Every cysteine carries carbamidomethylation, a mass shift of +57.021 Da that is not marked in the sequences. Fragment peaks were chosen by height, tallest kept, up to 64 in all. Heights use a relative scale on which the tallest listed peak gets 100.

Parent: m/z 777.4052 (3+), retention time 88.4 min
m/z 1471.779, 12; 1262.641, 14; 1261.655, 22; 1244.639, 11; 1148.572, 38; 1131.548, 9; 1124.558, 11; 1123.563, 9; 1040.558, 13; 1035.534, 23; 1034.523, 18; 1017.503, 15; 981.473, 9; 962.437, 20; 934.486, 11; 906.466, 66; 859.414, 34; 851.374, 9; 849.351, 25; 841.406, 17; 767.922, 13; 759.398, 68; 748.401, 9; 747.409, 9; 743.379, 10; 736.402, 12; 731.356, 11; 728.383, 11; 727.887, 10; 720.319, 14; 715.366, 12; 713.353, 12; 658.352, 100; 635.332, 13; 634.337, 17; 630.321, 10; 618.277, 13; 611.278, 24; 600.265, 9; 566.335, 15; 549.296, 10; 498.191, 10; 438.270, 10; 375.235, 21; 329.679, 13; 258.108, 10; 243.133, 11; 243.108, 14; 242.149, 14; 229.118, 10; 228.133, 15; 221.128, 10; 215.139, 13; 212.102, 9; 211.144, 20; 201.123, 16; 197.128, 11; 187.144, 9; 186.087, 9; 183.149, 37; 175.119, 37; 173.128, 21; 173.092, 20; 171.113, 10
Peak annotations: 175.119 = y1; 375.235 = y3; 658.352 = y6; 329.679 = y6^2+; 759.398 = y7; 906.466 = y8; 1034.523 = y9; 1148.572 = y10; 1261.655 = y11; 1471.779 = y13; 736.402 = y13^2+; 173.092 = b2; 618.277 = b7; 731.356 = b8; 859.414 = b9; 1017.503 = y9-NH3; 1131.548 = y10-NH3; 1244.639 = y11-NH3; 727.887 = y13-NH3^2+; 1035.534 = y19-NH3^2+; 600.265 = b7-H2O; 713.353 = b8-H2O; 841.406 = b9-H2O; 171.113 = int. GL; 173.128 = int. IS-CO; 183.149 = int. PI-CO; 201.123 = int. IS; 211.144 = int. PI; 228.133 = int. LN; 229.118 = int. N[Deamidated]I; 242.149 = int. LQ; 243.108 = int. NQ; 258.108 = int. AAD; 438.270 = int. PILN; 728.383 = y13-NH3^2+ 13C
Best hit: TAADTTGLQPILNQFTPAN[Deamidated]ISR, probability 0.99
Mods: deamidation on N19 | Elemental formula: C101H164N28O35 | Precursor error: +1.0 ppm | Cleavages seen: 12 of 21 | From protein: Integrin alpha-V (ITGAV, P06756) | Residues: 597-618 | Neutral mass: 2329.194 Da

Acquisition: The sample derives from Homo sapiens. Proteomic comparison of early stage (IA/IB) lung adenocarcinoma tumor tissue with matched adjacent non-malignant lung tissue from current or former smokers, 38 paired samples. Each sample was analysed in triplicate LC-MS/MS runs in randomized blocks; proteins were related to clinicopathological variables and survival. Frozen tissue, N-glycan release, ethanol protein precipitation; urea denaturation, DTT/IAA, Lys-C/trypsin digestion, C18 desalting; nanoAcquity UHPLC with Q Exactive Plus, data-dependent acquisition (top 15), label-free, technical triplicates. Sample details: material: lung tissue; clinical group: adjacent non-malignant lung tissue; method: nanoLC-MS/MS, Q Exactive Plus, data-dependent, label-free. enzyme=trypsin. Acquired with HCD fragmentation.